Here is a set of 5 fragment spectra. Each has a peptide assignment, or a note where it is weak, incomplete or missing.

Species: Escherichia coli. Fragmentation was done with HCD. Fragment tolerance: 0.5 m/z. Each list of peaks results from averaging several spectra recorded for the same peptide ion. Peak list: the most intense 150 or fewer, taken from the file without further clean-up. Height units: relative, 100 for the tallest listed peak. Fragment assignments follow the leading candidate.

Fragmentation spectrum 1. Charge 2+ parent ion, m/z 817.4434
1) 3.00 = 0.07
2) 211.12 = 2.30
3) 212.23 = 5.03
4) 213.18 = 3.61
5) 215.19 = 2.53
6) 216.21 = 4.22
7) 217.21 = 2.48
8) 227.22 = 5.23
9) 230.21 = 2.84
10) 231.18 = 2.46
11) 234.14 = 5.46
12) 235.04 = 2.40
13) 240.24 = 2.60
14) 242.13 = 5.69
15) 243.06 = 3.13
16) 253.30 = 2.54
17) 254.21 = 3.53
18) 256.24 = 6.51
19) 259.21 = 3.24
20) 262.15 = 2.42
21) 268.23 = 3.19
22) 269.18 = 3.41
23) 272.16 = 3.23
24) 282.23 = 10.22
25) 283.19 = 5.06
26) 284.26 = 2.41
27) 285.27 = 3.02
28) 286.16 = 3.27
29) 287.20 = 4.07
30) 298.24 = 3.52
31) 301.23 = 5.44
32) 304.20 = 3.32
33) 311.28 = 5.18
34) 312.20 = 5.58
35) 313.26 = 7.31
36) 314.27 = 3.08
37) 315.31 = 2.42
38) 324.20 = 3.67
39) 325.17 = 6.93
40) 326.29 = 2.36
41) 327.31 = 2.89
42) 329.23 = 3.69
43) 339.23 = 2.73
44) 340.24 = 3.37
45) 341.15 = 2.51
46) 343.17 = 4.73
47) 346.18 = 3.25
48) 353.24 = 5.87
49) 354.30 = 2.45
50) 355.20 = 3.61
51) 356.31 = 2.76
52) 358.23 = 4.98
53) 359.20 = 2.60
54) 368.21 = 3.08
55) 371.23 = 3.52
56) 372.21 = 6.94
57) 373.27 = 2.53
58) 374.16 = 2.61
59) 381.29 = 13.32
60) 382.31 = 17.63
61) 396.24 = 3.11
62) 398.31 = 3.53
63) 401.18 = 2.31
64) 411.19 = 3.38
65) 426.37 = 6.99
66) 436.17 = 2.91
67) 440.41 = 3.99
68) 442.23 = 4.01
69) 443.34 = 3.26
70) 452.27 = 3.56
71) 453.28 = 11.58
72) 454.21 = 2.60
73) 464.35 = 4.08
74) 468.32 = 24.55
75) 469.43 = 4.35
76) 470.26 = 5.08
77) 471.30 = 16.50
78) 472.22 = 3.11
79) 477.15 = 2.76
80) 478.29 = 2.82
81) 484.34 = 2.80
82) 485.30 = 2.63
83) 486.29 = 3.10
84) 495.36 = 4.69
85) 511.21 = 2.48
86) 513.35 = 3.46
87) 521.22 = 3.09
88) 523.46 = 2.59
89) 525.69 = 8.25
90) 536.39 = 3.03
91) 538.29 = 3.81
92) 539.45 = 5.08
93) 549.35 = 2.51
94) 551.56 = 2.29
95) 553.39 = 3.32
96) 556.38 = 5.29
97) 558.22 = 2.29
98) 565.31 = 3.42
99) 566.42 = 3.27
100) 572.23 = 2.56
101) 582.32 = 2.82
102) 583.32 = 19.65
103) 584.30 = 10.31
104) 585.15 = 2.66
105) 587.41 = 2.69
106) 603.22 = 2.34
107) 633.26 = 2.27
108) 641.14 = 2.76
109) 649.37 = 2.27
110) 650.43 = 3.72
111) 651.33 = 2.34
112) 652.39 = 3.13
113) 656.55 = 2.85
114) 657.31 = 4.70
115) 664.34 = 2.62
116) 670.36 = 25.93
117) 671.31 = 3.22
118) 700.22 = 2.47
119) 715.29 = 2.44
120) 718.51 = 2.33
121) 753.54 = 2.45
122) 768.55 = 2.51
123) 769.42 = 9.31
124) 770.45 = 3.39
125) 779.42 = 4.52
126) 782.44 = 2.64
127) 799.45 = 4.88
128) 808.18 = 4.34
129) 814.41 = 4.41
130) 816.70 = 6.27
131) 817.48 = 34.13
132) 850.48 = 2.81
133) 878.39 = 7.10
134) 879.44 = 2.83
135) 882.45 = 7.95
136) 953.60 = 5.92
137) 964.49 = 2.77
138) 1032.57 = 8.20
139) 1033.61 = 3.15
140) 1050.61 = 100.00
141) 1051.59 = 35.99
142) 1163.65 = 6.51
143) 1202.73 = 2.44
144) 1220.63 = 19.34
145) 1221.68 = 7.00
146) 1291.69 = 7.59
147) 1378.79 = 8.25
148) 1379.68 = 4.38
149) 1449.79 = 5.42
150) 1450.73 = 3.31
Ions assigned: 1050.61 is y10, 670.36 is y6, 468.32 is y4, 583.32 is y5, 1220.63 is y12, 471.30 is b6, 381.29 is y3, 453.28 is b6-H2O, 769.42 is y7, 1378.79 is y14, 525.69 is y10^2, 1032.57 is y10-H2O, 882.45 is y8, 1291.69 is y13, 1221.68 is y12 13C, 325.17 is b4-H2O, 256.24 is b3, 1163.65 is y11, 953.60 is y9, 234.14 is y2, 1449.79 is y15, 556.38 is a7, 343.17 is b4, 1379.68 is y14 13C, 469.43 is y4 13C, 216.21 is y2-H2O, 565.31 is y5-H2O, 770.45 is y7 13C, 1450.73 is y15 13C, 671.31 is y6 13C, 396.24 is b5-H2O, 472.22 is b6 13C, 454.21 is b6-H2O 13C, 1202.73 is y12-H2O
Peptide: AIASAGLPALVSN(+0.98)SFSK, very strong, 99%
Elemental formula: C73H120N18O24
Share of listed intensity explained: 43%
Species: Escherichia coli

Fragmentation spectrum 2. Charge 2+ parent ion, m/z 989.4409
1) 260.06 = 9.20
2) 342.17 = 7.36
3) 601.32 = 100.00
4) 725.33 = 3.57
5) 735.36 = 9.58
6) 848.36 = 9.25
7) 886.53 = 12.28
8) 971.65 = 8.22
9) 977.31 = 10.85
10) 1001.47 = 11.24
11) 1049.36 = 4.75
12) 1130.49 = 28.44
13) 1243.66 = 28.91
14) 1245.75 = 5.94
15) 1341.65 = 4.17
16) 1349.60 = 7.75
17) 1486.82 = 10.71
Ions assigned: 601.32 is y5, 1243.66 is y11, 1130.49 is y10, 886.53 is y8, 1001.47 is y9, 977.31 is b9, 1486.82 is y13, 735.36 is b7, 848.36 is b8, 260.06 is y2, 1349.60 is a13
Peptide: N(+0.98)GGDM(+15.99)GWLEDATIPDELK, strong, 90%
Elemental formula: C84H128N20O33S
Share of listed intensity explained: 88%
Species: Escherichia coli

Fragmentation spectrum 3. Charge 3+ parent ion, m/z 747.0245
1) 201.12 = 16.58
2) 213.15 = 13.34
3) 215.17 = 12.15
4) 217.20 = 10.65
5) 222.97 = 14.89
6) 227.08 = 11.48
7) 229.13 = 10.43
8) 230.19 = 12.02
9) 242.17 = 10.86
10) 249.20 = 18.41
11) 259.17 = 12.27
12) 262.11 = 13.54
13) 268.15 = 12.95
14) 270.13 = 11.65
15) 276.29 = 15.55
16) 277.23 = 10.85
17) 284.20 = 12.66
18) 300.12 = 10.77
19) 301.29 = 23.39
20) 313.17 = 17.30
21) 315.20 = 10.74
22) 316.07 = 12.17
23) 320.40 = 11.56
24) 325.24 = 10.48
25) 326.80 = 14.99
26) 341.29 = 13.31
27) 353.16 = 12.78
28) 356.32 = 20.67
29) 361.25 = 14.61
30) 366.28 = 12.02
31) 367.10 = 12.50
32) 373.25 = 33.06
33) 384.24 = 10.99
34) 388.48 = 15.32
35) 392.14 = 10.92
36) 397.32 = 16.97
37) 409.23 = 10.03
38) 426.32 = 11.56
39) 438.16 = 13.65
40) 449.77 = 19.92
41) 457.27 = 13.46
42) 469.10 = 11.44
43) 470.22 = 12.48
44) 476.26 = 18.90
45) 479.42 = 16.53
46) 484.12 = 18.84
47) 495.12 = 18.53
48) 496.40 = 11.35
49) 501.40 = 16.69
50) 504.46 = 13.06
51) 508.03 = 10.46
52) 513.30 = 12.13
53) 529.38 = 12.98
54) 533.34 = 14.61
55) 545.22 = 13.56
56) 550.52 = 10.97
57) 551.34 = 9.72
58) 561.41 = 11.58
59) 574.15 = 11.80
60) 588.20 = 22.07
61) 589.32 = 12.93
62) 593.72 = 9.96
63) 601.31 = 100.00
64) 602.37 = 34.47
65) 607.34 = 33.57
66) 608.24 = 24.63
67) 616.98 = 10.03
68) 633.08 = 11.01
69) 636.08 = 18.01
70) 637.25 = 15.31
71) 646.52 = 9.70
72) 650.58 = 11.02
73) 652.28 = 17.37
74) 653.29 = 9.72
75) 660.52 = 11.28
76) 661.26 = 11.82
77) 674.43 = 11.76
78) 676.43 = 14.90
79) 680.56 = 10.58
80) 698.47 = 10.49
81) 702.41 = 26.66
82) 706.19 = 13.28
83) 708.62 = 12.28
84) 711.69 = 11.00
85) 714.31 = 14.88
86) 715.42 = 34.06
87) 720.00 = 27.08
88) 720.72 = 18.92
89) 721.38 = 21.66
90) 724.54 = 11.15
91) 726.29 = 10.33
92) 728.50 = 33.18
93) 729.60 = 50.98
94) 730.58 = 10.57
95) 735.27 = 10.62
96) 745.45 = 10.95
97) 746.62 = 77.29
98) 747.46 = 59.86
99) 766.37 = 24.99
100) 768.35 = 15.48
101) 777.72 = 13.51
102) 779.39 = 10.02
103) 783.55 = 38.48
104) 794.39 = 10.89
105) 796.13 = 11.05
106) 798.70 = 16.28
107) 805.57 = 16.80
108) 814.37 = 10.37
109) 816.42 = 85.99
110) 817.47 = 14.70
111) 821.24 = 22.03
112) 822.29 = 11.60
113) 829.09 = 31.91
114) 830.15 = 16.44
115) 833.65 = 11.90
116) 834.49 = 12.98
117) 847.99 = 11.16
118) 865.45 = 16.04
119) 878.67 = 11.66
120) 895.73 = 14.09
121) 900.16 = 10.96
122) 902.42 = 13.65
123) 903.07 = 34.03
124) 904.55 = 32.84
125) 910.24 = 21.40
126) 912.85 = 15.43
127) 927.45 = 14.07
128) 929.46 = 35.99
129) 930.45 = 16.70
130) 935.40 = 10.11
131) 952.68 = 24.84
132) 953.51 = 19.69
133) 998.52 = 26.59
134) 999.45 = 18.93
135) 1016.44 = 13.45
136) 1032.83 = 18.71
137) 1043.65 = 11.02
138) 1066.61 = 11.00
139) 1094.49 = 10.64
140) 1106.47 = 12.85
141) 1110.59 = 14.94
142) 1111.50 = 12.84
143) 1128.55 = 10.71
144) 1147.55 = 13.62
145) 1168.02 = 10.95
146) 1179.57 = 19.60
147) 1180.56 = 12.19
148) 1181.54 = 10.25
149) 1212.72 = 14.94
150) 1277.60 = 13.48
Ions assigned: 601.31 is y5, 816.42 is y7, 929.46 is y8, 602.37 is y5 13C, 715.42 is y6, 373.25 is y3, 1179.57 is b11, 930.45 is y8 13C, 817.47 is y7 13C, 1147.55 is y10, 284.20 is b3, 259.17 is y2-NH3, 1180.56 is b11 13C
Peptide: AVITATQM(+15.99)MESMITNPMPTR, weak, 55% or AVITATQMM(+15.99)ESMITNPMPTR, weak, 45%
The site of the modification is ambiguous.
Species: Escherichia coli

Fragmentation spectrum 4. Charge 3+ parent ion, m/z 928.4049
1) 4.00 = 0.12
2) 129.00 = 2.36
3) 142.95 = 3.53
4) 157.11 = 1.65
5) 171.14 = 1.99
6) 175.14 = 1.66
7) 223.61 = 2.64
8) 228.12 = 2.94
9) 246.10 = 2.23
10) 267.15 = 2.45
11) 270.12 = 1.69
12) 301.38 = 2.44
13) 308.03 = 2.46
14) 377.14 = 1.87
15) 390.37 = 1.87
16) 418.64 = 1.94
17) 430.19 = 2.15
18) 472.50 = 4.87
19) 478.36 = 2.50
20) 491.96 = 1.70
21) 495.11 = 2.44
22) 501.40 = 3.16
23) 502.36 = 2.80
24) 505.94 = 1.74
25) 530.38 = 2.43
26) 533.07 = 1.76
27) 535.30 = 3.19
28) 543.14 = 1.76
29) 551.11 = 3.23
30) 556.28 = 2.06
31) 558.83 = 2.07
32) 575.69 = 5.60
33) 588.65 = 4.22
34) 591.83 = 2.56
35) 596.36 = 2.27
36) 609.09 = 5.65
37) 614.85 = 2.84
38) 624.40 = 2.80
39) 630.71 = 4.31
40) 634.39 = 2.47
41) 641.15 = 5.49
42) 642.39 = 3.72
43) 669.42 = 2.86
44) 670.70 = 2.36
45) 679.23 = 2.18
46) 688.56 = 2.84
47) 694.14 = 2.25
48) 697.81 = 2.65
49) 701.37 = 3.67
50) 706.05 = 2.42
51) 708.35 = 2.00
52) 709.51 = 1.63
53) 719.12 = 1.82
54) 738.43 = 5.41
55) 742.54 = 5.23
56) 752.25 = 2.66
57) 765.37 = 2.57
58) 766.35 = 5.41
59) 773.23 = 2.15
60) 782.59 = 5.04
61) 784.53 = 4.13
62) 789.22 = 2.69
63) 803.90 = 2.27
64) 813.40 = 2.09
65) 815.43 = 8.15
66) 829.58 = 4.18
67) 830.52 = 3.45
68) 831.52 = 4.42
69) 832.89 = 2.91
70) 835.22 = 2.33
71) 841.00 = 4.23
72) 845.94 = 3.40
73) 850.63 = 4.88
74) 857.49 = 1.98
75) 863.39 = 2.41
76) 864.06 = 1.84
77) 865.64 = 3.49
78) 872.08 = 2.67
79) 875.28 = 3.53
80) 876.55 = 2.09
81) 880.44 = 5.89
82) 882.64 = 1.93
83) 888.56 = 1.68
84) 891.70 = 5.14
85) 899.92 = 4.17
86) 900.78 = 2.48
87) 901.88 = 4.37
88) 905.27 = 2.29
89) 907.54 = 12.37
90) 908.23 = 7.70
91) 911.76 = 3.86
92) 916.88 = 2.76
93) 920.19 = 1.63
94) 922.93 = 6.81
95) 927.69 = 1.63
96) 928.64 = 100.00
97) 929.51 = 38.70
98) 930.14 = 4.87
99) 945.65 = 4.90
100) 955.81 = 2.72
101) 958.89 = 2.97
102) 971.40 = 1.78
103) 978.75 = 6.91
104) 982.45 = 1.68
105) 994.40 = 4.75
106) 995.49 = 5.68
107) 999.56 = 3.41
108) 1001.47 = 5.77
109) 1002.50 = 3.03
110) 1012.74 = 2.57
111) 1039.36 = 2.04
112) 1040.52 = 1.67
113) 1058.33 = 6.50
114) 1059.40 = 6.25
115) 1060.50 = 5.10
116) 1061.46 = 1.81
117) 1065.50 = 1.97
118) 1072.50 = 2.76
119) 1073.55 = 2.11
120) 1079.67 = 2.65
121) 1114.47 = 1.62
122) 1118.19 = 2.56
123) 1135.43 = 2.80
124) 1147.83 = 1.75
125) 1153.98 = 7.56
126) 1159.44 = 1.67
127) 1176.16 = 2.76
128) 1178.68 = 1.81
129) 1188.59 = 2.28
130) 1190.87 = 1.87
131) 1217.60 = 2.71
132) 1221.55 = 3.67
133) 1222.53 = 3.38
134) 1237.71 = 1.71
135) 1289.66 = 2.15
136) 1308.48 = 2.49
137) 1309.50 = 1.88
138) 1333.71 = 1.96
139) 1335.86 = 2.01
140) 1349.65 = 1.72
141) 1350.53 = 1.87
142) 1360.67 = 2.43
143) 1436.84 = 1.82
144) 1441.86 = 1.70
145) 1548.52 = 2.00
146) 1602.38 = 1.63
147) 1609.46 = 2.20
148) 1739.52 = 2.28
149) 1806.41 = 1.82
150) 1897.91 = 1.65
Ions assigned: 1058.33 is y10, 1001.47 is y9, 641.15 is b6, 738.43 is b14^2, 891.70 is b17^2, 588.65 is b11^2, 829.58 is y7, 1221.55 is y11, 875.28 is b8, 1222.53 is y11 13C, 1002.50 is y9 13C, 228.12 is b3, 478.36 is b5, 1308.48 is y12, 863.39 is b16^2, 246.10 is y2, 171.14 is b2, 1309.50 is y12 13C, 175.14 is y1, 157.11 is y1-H2O
Peptide: AVGLHYFSKGN(+0.98)GENSYGGN(+0.98)GDM(+15.99)TYAR, moderate, 70% or AVGLHYFSKGNGEN(+0.98)SYGGN(+0.98)GDM(+15.99)TYAR, very weak, 30%
The site of the modification is ambiguous.
Species: Escherichia coli

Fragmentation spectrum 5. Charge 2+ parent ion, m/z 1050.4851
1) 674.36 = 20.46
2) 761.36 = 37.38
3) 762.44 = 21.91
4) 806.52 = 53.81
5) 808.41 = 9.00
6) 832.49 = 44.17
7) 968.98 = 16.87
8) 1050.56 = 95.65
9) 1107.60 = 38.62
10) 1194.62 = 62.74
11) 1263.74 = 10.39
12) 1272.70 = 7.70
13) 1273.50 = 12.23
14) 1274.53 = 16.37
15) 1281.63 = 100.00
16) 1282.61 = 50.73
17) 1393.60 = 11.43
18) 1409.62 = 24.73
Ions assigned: 1281.63 is y12, 1194.62 is y11, 1282.61 is y12 13C, 832.49 is y8, 1107.60 is y10, 761.36 is y7, 1409.62 is y13, 762.44 is y7 13C, 674.36 is b6-NH3
Peptide: NLNSDFQSSQFADNANTVK, strong, 90%
Elemental formula: C88H134N26O34
Share of listed intensity explained: 63%
Species: Escherichia coli